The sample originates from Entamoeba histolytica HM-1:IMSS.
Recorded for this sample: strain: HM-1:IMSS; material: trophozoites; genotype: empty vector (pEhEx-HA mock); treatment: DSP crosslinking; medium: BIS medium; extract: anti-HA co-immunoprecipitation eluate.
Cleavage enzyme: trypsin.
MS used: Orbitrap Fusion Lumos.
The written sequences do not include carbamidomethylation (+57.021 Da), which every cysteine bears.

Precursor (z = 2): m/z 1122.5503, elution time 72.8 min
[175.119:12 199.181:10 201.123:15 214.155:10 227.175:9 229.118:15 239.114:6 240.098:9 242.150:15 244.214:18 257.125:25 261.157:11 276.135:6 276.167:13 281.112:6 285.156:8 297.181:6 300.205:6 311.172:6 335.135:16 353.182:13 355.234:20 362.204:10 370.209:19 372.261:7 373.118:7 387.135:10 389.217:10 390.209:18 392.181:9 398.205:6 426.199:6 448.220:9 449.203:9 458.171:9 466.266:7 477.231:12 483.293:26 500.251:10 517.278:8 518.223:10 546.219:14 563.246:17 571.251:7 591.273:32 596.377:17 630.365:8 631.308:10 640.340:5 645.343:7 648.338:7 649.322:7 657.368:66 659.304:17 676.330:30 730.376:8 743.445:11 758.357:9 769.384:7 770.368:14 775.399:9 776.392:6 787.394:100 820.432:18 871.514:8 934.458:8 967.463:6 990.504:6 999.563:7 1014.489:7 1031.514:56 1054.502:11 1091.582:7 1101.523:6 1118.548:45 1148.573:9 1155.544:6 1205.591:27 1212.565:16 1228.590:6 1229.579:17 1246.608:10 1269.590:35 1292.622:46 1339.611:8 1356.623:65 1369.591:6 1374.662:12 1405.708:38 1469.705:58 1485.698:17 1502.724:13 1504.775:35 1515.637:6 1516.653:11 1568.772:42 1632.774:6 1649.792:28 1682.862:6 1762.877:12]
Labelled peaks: 175.119 -> y1, 276.167 -> y2, 390.209 -> y3, 657.368 -> y6, 820.432 -> y7, 967.463 -> y8, 1054.502 -> y9, 1155.544 -> y10, 1212.565 -> y11, 1269.590 -> y12, 1356.623 -> y13, 1469.705 -> y14, 1568.772 -> y15, 229.118 -> b2, 392.181 -> b3, 449.203 -> b4, 563.246 -> b5, 676.330 -> b6, 775.399 -> b7, 640.340 -> y6-NH3, 990.504 -> y9-CH4SO, 1148.573 -> y11-CH4SO, 1205.591 -> y12-CH4SO, 1292.622 -> y13-CH4SO, 1405.708 -> y14-CH4SO, 1504.775 -> y15-CH4SO, 546.219 -> b5-NH3, 659.304 -> b6-NH3, 201.123 -> a2, 648.338 -> a6, 285.156 -> internal GNI, 335.135 -> internal YGN, 448.220 -> internal LYGN
Likeliest peptide: DLYGNIVLSGGTSM[Oxidation]YPGINTR (high)
Mods: oxidation on M14
Theoretical neutral mass: 2243.0892 Da
Matched intensity: 45%
Bonds covered: 17 of 20
Precursor neutral mass: 2243.086 Da
Order taken from the database: D1-L2, P16-I18
Probably mixed in: ILQQLFQQQSPFPVNDTNK [z=2] - 227.175 -> b2, 261.157 -> y2, 355.234 -> b3, 362.204 -> y3, 477.231 -> y4, 483.293 -> b4, 591.273 -> y5, 596.377 -> b5, 743.445 -> b6, 787.394 -> y7, 934.458 -> y8, 999.563 -> b8, 1031.514 -> y9, 1118.548 -> y10, 1246.608 -> y11, 1374.662 -> y12, 1502.724 -> y13, 1649.792 -> y14, 1762.877 -> y15